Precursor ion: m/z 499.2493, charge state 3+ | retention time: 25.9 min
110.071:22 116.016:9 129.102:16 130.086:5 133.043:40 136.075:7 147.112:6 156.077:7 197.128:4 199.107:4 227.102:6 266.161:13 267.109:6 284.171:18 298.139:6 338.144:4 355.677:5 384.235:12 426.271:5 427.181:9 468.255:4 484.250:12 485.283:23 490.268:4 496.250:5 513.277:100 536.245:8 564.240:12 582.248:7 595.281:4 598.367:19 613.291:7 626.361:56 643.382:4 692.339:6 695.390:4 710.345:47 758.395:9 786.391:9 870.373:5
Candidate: RLNELC[Carbamidomethyl]PEAEHK, very high
Molecular formula: C62H102N20O21S
Calculated mass: 1494.7249 Da
Matched intensity: 89%
From protein: NAD-dependent epimerase/dehydratase domain-containing protein (MEDL_32712, A0A8S3SEA7)
Protein positions: 49-60
Taxon: Mytilus edulis
Neutral mass: 1494.726 Da
Annotated peaks: immonium H 110.071, y1-H2O 129.102, y1-NH3 130.086, immonium C(cam) 133.043, y1 147.112, PE-CO internal 199.107, PE internal 227.102, y2-H2O 266.161, EH internal 267.109, y2 284.171, PEA internal 298.139, AEH internal 338.144, y6^2 355.677, b3 384.235, y7-NH3^2 427.181, y4 484.250, a4 485.283, b4-NH3 496.250, b4 513.277, PEAEH internal 564.240, y5-H2O 595.281, a5 598.367, y5 613.291, b5 626.361, y6-H2O 692.339, y6 710.345, a6 758.395, b6 786.391, y7 870.373

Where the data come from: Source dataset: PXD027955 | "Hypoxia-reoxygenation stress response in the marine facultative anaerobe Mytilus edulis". The specimen is from Mytilus edulis. Sample conditions: material: digestive gland mitochondria; extract: phosphoprotein enrichment; treatment: normoxic control. Proteolysis was carried out with trypsin. For these measurements the instrument was Q Exactive.